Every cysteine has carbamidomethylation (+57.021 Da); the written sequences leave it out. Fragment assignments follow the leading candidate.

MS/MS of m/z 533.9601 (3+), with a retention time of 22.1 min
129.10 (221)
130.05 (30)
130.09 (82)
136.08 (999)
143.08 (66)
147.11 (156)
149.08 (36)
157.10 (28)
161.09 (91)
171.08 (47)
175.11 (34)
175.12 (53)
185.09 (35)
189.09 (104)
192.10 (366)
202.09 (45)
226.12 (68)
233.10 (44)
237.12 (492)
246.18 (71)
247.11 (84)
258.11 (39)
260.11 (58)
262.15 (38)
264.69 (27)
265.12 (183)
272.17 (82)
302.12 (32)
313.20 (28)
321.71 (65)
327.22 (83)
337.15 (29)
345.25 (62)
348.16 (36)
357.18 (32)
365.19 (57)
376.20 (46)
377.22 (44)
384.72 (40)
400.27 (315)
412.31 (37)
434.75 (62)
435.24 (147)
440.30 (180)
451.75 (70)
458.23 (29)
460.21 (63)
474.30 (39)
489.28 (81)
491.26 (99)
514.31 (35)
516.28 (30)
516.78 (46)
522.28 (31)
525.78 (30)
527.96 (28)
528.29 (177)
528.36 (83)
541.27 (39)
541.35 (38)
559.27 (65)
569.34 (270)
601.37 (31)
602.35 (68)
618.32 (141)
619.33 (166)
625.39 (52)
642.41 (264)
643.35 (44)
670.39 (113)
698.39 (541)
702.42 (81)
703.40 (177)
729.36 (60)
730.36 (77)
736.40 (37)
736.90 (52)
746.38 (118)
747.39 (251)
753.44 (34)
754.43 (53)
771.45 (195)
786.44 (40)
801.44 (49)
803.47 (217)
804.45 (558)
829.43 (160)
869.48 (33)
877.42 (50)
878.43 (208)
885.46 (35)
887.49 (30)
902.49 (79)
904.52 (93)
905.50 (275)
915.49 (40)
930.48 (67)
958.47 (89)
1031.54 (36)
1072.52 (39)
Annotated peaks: 698.39 = b6 | 400.27 = y3 | 569.34 = b5 | 642.41 = y5 | 129.10 = y1-18 | 771.45 = y6 | 440.30 = b4 | 528.29 = prec-17(3+) | 829.43 = b7 | 147.11 = y1 | 670.39 = a6 | 958.47 = b8 | 327.22 = b3 | 528.36 = y4 | 130.09 = y1-17 | 902.49 = y7 | 451.75 = y7(2+) | 930.48 = a8 | 321.71 = y5(2+) | 754.43 = y6-17 | 625.39 = y5-17 | 801.44 = a7 | 377.22 = y6-18(2+) | 1072.52 = b9 | 541.35 = a5 | 412.31 = a4 | 1031.54 = y8 | 885.46 = y7-17 | 753.44 = y6-18 | 527.96 = prec-18(3+) | 313.20 = y5-17(2+) | 264.69 = y4(2+)
Assignment: RVALEEMENKPRK
Certainty: 99%
PTMs: none | Elemental formula: C67H118N22O21S | Precursor mass error: +1.4 ppm | Bond coverage: 9 of 12 | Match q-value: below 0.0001

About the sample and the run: Cleaved with trypsin. How were the spectra acquired? On Orbitrap Exploris 480, using HCD.